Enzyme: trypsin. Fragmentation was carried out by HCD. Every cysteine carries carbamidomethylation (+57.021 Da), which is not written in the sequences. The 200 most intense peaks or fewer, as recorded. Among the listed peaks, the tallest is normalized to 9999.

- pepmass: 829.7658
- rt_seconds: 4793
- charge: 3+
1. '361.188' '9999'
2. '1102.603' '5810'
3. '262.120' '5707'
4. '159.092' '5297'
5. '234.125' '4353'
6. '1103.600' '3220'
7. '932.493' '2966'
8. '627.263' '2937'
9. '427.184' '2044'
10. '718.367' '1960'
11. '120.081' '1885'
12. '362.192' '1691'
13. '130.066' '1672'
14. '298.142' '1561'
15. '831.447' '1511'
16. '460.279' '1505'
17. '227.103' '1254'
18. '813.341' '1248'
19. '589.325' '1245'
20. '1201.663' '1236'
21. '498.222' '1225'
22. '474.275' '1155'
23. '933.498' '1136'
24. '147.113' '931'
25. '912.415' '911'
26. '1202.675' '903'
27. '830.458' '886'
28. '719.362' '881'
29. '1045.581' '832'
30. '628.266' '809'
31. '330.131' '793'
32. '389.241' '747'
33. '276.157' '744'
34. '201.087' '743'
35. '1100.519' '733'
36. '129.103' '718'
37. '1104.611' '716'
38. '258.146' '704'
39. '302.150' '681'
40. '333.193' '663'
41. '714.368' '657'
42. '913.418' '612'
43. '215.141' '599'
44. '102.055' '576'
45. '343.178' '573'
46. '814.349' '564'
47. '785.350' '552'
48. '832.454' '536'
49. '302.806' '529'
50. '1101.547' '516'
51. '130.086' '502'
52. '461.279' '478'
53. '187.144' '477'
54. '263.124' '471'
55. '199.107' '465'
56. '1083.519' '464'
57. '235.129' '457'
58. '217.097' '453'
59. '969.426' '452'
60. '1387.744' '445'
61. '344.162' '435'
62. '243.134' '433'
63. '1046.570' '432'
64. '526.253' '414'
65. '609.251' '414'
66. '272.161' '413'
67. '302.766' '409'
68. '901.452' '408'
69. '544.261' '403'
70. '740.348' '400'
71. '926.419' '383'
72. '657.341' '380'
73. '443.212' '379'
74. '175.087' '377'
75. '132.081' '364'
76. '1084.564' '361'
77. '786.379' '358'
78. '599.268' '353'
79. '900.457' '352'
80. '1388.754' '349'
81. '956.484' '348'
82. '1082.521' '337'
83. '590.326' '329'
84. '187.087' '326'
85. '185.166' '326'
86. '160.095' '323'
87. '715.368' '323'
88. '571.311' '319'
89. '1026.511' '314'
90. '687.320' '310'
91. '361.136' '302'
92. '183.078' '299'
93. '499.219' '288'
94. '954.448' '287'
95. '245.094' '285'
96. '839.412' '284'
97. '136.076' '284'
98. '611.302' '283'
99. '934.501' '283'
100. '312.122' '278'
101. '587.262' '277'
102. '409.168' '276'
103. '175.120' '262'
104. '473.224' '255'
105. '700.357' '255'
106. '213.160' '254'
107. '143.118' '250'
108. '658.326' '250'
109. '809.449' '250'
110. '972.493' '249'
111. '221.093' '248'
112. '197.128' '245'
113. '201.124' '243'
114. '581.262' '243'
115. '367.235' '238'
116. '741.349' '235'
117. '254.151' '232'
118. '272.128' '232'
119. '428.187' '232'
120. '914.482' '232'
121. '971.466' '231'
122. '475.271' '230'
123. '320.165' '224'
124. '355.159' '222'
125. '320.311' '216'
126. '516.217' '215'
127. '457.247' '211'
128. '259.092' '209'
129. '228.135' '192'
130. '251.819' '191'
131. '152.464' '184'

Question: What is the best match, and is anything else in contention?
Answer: NFVIPEAEAEWVGLTLEEALEK
Certainty: 99%
Could also be: none close

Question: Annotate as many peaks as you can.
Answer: 102.06 -> Imm-E | 120.08 -> Imm-F | 129.10 -> y1-H2O | 130.07 -> y2-NH3^2+ | 130.09 -> y1-NH3 | 147.11 -> y1 | 159.09 -> Imm-W | 160.10 -> Imm-W isotope | 183.08 -> internal EA-H2O | 185.17 -> internal VI-CO | 187.14 -> internal LT-CO | 197.13 -> internal LT-H2O | 199.11 -> internal PE-CO | 201.09 -> internal EA | 213.16 -> internal VI | 215.14 -> internal LT | 227.10 -> internal PE | 234.13 -> a2 | 235.13 -> a2 isotope | 243.13 -> internal LE | 245.09 -> b2-NH3 | 254.15 -> internal GLT-H2O | 258.15 -> y2-H2O | 259.09 -> internal EE | 262.12 -> b2 | 263.12 -> b2 isotope | 272.16 -> internal GLT | 276.16 -> y2 | 298.14 -> internal PEA | 312.12 -> internal EAE-H2O | 330.13 -> internal EAE | 333.19 -> a3 | 343.18 -> b3-H2O | 344.16 -> b3-NH3 | 361.19 -> b3 | 362.19 -> b3 isotope | 389.24 -> y3 | 427.18 -> internal PEAE | 428.19 -> internal PEAE isotope | 443.21 -> internal LEEA | 457.25 -> b4-NH3 | 460.28 -> y4 | 461.28 -> y4 isotope | 473.22 -> internal TLEE | 474.28 -> b4 | 498.22 -> internal PEAEA | 571.31 -> y5-H2O | 589.33 -> y5 | 590.33 -> y5 isotope | 627.26 -> internal PEAEAE | 628.27 -> internal PEAEAE isotope | 700.36 -> b6 | 718.37 -> y6 | 831.45 -> y7 | 832.45 -> y7 isotope | 900.46 -> b8 | 914.48 -> y8-H2O | 932.49 -> y8 | 933.50 -> y8 isotope | 934.50 -> y8 2nd isotope | 954.45 -> b9-NH3 | 1045.58 -> y9 | 1082.52 -> b10-H2O | 1083.52 -> b10-NH3 | 1100.52 -> b10 | 1102.60 -> y10 | 1103.60 -> y10 isotope | 1104.61 -> y10 2nd isotope | 1201.66 -> y11 | 1202.68 -> y11 isotope | 1387.74 -> y12 | 1388.75 -> y12 isotope

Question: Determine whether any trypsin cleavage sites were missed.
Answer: None.

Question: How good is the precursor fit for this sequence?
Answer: The deviation from the calculated m/z of 829.7600 is +7.0 ppm.